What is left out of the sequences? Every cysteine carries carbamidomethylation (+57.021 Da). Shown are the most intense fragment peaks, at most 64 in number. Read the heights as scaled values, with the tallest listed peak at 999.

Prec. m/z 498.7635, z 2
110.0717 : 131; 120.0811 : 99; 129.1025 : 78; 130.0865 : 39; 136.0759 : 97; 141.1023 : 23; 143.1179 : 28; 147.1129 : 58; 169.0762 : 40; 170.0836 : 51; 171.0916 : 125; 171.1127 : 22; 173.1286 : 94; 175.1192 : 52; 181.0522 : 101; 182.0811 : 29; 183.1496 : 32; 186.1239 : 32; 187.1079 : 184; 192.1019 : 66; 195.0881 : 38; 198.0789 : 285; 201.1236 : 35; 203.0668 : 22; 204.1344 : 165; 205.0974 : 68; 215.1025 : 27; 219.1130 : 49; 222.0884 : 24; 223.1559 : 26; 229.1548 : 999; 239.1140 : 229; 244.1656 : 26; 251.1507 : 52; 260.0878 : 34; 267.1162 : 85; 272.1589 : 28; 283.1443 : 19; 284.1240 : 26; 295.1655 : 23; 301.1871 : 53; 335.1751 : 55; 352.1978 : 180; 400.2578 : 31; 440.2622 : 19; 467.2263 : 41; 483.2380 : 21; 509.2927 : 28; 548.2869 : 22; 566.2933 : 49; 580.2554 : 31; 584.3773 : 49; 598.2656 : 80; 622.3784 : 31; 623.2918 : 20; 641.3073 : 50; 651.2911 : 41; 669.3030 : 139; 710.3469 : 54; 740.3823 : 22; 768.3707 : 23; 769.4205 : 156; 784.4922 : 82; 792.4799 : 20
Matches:
1) THLMDAVPL | 0.99
Modifications: none
Chemical formula: C44H73N11O13S
Cleavages seen: 6 of 8
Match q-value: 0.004
Cleavage: one end was not made by the enzyme
Interpreted peaks: y2 at 229.15 | b2 at 239.11 | b3 at 352.20 | b4 at 483.24 | b5 at 598.27 | b6 at 669.30 | b7 at 768.37 | b5-H2O at 580.26 | b6-H2O at 651.29 | a6 at 641.31 | imm H at 110.07

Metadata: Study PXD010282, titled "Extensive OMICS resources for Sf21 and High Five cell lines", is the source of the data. Species listed for the study: Spodoptera frugiperda and Trichoplusia ni. Sample details: strain: Sf21; material: cells; extract: tryptic peptides, high pH reversed-phase prefractionated; method: MaxQuant Andromeda peak list, HCD FTMS. The digestion used trypsin. Fragments with a clear isotope pattern were recalculated as singly charged ions.